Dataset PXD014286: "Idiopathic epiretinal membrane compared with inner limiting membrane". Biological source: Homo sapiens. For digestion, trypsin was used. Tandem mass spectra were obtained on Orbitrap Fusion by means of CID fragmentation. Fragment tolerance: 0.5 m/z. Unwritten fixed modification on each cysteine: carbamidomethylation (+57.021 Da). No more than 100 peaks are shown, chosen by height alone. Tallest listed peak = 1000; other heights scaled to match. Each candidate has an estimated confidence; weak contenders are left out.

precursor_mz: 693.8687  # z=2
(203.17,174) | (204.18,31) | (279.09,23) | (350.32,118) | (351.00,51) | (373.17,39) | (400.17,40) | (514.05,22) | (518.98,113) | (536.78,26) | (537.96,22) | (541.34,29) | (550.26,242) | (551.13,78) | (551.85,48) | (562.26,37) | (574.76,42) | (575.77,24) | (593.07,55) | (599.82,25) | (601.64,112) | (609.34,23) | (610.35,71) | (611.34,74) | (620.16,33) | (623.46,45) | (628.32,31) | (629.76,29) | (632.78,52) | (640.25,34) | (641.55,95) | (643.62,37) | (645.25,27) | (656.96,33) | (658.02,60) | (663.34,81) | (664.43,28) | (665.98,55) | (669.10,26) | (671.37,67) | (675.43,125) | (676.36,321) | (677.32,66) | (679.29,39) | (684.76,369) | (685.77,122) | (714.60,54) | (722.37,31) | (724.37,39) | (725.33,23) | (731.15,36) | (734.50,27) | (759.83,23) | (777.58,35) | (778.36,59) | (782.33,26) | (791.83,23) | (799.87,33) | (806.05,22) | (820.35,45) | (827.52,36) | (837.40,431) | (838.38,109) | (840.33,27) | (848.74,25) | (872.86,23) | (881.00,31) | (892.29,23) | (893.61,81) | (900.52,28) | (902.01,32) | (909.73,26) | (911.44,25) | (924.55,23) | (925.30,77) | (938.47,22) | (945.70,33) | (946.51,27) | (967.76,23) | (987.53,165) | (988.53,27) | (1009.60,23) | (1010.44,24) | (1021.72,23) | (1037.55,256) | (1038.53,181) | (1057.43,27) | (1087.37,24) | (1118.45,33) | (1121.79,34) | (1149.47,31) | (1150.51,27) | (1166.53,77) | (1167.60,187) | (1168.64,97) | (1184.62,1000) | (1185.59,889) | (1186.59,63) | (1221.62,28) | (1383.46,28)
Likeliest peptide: LDGNPINLSLFPS
Posterior probability: 99%
Also possible: none
Modifications: none | Backbone bonds with an ion: 7 of 12 | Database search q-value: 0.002 | Protein: Opticin (OPTC, Q9UBM4) | Position in protein: 306-318 | Protein's organism: Homo sapiens | Cleavage: one end was not made by the enzyme | Residues whose order the peaks leave open: L1-N4, P5-I6, P12-S13
Assigned peaks: y2 at 203.17; y3 at 350.32; b4 at 400.17; y5 at 550.26; y5 isotope at 551.13; b6 at 610.35; y6-H2O at 645.25; y6 at 663.34; y6 isotope at 664.43; parent-H2O++ at 684.76; b7 at 724.37; b7 isotope at 725.33; b8-NH3 at 820.35; b8 at 837.40; b8 isotope at 838.38; b9 at 924.55; y9 at 987.53; y9 isotope at 988.53; b10 at 1037.55; b10 isotope at 1038.53; b11-H2O at 1166.53; b11-NH3 at 1167.60; b11-NH3 isotope at 1168.64; b11 at 1184.62; b11 isotope at 1185.59